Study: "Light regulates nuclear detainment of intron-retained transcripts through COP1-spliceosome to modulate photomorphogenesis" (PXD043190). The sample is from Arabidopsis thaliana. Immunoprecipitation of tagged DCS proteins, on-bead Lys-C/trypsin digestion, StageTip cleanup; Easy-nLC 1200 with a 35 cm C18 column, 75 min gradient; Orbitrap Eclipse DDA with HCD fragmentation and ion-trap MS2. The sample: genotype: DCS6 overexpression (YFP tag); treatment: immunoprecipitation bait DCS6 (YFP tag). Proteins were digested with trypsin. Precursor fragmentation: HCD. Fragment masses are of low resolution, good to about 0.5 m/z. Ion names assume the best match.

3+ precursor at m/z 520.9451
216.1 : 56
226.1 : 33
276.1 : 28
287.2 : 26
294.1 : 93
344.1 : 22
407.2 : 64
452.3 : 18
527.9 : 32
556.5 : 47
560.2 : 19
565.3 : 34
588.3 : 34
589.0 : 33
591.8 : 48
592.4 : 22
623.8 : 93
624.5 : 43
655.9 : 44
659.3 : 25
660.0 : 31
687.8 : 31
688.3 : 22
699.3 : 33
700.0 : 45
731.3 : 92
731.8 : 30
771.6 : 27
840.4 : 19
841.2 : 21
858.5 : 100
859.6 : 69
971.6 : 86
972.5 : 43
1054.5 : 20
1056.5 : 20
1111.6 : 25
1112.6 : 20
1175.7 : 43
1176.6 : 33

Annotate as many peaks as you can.
858.5 -> y7 | 623.8 -> y11++ | 294.1 -> y2 | 731.3 -> y14++ | 971.6 -> y8 | 859.6 -> y7 isotope | 407.2 -> y3 | 216.1 -> a3 | 972.5 -> y8 isotope | 1175.7 -> y10 | 588.3 -> y10++ | 226.1 -> b3-H2O | 1176.6 -> y10 isotope | 687.8 -> y13++ | 276.1 -> y2-H2O | 771.6 -> y6 | 659.3 -> y12++ | 840.4 -> y7-H2O | 560.2 -> y9++

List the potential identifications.
VSGAAGM(ox)ISNHLLFK (confidence 0.99)

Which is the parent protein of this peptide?
Malate dehydrogenase [NADP], chloroplastic (At5g58330, Q8H1E2), residues 104 to 118; the same sequence is also encoded elsewhere (other genes: 1).